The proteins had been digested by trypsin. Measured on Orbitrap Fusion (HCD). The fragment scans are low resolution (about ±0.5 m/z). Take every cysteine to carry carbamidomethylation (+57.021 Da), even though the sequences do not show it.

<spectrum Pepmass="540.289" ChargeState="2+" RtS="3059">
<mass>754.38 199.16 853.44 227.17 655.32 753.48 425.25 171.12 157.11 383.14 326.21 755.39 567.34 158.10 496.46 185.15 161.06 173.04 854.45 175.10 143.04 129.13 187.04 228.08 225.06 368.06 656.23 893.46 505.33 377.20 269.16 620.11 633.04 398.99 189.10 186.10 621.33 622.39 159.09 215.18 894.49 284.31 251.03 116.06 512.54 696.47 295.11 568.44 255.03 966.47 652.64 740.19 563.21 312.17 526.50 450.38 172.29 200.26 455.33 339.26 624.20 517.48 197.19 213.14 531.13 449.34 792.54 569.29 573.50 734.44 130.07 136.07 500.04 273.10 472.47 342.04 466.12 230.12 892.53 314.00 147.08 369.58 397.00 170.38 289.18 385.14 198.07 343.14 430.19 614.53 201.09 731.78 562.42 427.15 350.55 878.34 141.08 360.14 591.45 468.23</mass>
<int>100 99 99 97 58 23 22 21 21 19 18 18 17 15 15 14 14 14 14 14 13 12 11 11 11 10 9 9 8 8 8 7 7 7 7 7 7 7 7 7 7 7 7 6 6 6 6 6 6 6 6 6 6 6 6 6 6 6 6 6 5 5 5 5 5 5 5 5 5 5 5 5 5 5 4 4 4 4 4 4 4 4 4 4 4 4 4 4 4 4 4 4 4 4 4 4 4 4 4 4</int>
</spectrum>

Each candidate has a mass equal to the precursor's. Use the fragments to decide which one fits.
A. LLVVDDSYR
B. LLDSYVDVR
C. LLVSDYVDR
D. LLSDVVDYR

A (LLVVDDSYR). b and y ions with a match: 10 for A, 8 for B, 8 for C and 7 for D.

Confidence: near certain, 99%
What each peak is:
  136.07 immonium Y
  157.11 y1-H2O
  175.10 y1
  199.16 a2
  227.17 b2
  326.21 b3
  425.25 y3
  655.32 y5 or b6
  754.38 y6
  755.39 y6 13C
  853.44 y7
  854.45 y7 13C
  966.47 y8